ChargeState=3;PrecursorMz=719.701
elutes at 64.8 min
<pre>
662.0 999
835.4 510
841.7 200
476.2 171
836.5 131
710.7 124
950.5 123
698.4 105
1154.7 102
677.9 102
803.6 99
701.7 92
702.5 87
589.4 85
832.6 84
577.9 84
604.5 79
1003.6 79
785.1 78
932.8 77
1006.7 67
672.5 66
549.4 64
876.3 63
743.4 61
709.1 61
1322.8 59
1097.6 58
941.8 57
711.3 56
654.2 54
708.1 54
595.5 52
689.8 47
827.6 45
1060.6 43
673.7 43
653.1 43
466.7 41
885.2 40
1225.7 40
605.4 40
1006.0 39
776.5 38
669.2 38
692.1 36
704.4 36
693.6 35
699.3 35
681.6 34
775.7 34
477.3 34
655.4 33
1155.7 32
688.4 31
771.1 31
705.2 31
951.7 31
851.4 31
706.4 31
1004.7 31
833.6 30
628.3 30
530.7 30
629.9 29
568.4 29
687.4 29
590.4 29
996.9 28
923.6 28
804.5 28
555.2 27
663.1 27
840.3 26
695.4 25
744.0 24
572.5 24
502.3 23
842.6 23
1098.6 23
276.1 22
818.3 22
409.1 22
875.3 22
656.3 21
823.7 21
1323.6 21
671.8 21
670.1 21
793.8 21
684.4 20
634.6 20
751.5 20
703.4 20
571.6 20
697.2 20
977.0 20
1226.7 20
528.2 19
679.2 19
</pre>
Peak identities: {"276.1": "y(2) +EK", "476.2": "y(4) +SI", "589.4": "y(5) +I", "688.4": "y(6) +V", "803.6": "y(7) +D", "950.5": "y(8) +M[Oxidation]", "1097.6": "y(9) +F", "1154.7": "y(10) +G", "577.9": "y(10) 2+", "1225.7": "y(11) +A", "1322.8": "y(12) +P", "662.0": "y(12) 2+", "477.3": "y(4) isotope", "590.4": "y(5) isotope", "804.5": "y(7) isotope", "951.7": "y(8) isotope", "1098.6": "y(9) isotope", "1155.7": "y(10) isotope", "1226.7": "y(11) isotope", "1323.6": "y(12) isotope"}
Best match: VRTDPTYPAGFM[Oxidation]DVISIEK with an M+2 precursor
Match confidence: near certain
Other contenders: none
Modifications: oxidation on M12; Chemical formula: C96H151N23O31S; Monoisotopic mass: 2154.0667 Da; Intensity explained: 34%; Bond coverage: 10 of 18; Precursor neutral mass: 2156.081 Da (M+2 peak); Residues whose order the peaks leave open: V1-Y7, S16-I17, E18-K19

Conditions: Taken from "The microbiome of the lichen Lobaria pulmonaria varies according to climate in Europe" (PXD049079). Conditions of this sample: organism: Lobaria pulmonaria; material: lichen thallus; extract: SDS-PAGE gel band tryptic digest. The digest was prepared with trypsin. The instrument in this experiment was LTQ Orbitrap Elite; ions were fragmented by CID. Low-resolution MS/MS; allow 0.5 m/z on fragment masses.